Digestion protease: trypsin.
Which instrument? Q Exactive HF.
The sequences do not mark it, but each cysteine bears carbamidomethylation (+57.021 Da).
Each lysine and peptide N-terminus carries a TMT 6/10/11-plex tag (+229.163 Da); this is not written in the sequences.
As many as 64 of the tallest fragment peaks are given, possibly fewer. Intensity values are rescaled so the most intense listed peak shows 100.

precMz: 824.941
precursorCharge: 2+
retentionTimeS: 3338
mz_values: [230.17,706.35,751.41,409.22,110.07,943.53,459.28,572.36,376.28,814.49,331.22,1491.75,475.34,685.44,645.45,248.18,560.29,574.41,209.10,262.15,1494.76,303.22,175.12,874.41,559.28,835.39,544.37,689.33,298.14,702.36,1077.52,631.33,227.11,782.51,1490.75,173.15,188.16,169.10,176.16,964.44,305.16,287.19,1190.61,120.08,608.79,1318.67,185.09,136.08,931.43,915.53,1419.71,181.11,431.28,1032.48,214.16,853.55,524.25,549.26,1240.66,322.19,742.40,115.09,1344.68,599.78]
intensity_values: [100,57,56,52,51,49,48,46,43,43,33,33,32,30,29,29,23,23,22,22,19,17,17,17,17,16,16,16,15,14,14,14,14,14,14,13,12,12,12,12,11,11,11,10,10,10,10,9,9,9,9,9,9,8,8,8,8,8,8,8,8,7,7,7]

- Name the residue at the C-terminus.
  Phenylalanine, written F.

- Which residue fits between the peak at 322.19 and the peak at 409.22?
  Observed 87.03, residue mass 87.03, matched to serine (S).

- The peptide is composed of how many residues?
  Its length is 12 residues.

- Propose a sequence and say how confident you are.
  TQLLEEPAESRF - almost certain, 99%

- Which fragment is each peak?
  230.17 tag ion
706.35 y_6
409.22 y_3
943.53 b_6
459.28 b_2
572.36 b_3
814.49 b_5
331.22 b_1
685.44 b_4
303.22 a_1
835.39 y_7
544.37 a_3
689.33 y_6-NH3
298.14 internal EPA
1077.52 y_9
964.44 y_8
305.16 y_2-NH3
1190.61 y_10
120.08 imm F
1318.67 y_11
915.53 a_6
431.28 a_2
1240.66 b_9
322.19 y_2
742.40 b_11++
Likely also present: TNDAAGDGTTTATVLAHAVVK [z=3] - y_1 376.28, y_2 475.34, b_3 560.29, y_3 574.41, b_4 631.33, y_4 645.45, b_5 702.36, y_5 782.51, y_6 853.55, b_7 874.41, b_8 931.43, b_9 1032.48